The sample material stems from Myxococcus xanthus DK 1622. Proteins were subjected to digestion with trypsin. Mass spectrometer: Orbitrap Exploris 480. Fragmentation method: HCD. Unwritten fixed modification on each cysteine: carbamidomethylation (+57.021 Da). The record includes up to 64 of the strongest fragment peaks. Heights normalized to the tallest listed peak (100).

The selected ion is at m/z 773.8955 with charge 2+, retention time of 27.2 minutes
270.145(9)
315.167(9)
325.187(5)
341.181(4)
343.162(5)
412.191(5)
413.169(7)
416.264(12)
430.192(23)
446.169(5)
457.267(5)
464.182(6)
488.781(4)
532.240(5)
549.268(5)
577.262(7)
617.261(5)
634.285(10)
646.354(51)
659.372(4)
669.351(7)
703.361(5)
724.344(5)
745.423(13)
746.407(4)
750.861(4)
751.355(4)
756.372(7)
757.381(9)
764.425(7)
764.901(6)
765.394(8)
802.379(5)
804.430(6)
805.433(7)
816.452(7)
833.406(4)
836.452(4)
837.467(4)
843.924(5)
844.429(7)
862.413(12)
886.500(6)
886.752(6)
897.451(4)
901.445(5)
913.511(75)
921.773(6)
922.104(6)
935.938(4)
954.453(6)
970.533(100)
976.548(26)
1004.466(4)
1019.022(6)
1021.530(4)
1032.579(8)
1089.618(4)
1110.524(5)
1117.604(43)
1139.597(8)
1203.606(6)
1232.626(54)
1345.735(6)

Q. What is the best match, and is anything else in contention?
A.
#1 SNIDFGPAVGTELAR (99%)

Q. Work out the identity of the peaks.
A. b3 315.167, int GPAV 325.187, int NID 343.162, b4-H2O 412.191, b4-NH3 413.169, b4 430.192, y9++ 457.267, a5 549.268, b5 577.262, b6-NH3 617.261, b6 634.285, y6 646.354, y7 745.423, prec-H2O++ 764.901, prec-NH3++ 765.394, b8 802.379, y8 816.452, b9 901.445, y9 913.511, y10 970.533, y11 1117.604, y12 1232.626, y13 1345.735

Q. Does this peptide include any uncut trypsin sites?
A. The peptide contains none.

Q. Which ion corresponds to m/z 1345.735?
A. You are looking at y13 at m/z 1345.735, which corresponds to the last 13 residues (IDFGPAVGTELAR), charge 1+.

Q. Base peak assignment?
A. Peak at m/z 970.533, assigned y10: the last 10 residues (GPAVGTELAR), charge 1+.